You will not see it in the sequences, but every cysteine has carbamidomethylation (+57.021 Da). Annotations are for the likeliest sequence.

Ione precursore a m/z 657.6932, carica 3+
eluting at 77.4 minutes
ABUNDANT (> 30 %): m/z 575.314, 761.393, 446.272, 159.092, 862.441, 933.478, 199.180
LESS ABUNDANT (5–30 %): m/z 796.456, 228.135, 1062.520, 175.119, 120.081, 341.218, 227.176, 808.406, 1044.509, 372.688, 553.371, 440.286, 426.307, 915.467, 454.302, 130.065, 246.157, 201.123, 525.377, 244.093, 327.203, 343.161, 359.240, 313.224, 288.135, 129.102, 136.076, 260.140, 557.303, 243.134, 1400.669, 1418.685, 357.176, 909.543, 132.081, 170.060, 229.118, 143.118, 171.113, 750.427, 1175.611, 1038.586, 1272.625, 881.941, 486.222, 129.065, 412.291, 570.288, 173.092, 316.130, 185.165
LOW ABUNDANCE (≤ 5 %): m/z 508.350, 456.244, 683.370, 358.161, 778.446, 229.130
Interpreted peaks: 575.314 is y5, 761.393 is y6, 446.272 is y4, 159.092 is immonium W, 862.441 is y7, 933.478 is y8, 199.180 is a2, 796.456 is b9, 228.135 is int. LGG, 1062.520 is y9, 175.119 is y1, 341.218 is b4, 227.176 is b2, 1044.509 is y9-H2O, 372.688 is y6-NH3²⁺, 553.371 is b6, 426.307 is a5, 915.467 is y8-H2O, 454.302 is b5, 246.157 is y2, 201.123 is int. SI, 525.377 is a6, 244.093 is int. GAD, 327.203 is int. GGLV, 343.161 is int. VGAD, 359.240 is y3, 313.224 is a4, 288.135 is int. TW, 260.140 is int. TW-CO, 557.303 is y5-H2O, 243.134 is int. LE, 1400.669 is y13-H2O, 1418.685 is y13, 357.176 is int. GADL, 909.543 is b10, 229.118 is int. DL, 143.118 is int. LG-CO, 171.113 is int. LG, 1175.611 is y10, 1038.586 is b11, 1272.625 is y11-H2O, 129.065 is int. GA, 173.092 is int. AT, 316.130 is int. WE, 358.161 is int. DLE, 778.446 is b9-H2O, 229.130 is y2-NH3
Match: LLGGLVGADLEATWESIAR
Est. probability: 0.99
Formula: C88H143N23O28
Calculated mass: 1970.0473 Da
Share of listed intensity explained: 86%
Bond coverage: 14 of 18
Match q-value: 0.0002
Observed mass: 1970.058 Da

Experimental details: The digesting enzyme was trypsin. For these measurements the instrument was Orbitrap Exploris 480 and fragmentation was done by HCD.